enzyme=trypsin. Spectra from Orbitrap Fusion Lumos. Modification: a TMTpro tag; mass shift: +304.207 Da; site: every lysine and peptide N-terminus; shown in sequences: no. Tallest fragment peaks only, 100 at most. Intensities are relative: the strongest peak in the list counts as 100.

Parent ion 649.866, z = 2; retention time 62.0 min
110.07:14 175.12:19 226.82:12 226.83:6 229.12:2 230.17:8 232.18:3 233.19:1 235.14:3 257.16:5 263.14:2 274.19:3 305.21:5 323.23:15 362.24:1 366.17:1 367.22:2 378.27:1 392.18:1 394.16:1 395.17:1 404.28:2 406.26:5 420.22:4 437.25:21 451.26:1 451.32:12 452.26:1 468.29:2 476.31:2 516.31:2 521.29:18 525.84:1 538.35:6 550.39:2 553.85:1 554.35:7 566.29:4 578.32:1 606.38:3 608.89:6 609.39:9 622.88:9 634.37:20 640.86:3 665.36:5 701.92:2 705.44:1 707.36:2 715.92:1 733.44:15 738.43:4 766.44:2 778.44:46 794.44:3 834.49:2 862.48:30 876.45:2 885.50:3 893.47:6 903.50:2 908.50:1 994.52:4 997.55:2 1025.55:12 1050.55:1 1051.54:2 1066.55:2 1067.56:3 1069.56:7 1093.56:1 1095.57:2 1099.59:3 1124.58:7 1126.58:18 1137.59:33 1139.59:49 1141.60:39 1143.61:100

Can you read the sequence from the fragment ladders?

The uncharged mass of the precursor at m/z 649.866 (2+) is 1297.717 Da.

y ions, from the C-terminus, starting at water plus a proton (19.018):
y1 175.12: +156.10 = R
y2 274.19: +99.07 = V
y3 437.25: +163.06 = Y
y4 566.29: +129.04 = E
y5 665.36: +99.07 = V
y6 778.44: +113.08 = L/I
y7 893.47: +115.03 = D
MH+ exceeds the last y ion by 405.25, corresponding to T with the terminal +304.21

Reading from the N-terminal end, the b series starts at a proton (1.007):
b1 406.26: +405.25 = T with the terminal +304.21
b2 521.29: +115.03 = D
b3 634.37: +113.08 = L/I
b4 733.44: +99.07 = V
b5 862.48: +129.04 = E
b6 1025.55: +163.07 = Y
Last b ion to MH+ minus water: 255.16 = a gap that fits R + V (order open)

The spectrum matches TDIVEYVR, whose calculated mass is 1297.720 Da. The steps do not tell L from I, so the letters chosen there are not shown by the ladders.

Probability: 0.99
Labelled peaks: 175.12 is y1; 274.19 is y2; 437.25 is y3; 566.29 is y4; 665.36 is y5; 778.44 is y6; 893.47 is y7; 406.26 is b1; 521.29 is b2; 634.37 is b3; 733.44 is b4; 862.48 is b5; 1025.55 is b6; 257.16 is y2-NH3; 420.22 is y3-NH3; 876.45 is y7-NH3; 378.27 is a1; 606.38 is a3; 705.44 is a4; 834.49 is a5; 997.55 is a6; 640.86 is parent-H2O²⁺; 392.18 is VEY internal; 305.21 is cleaved tag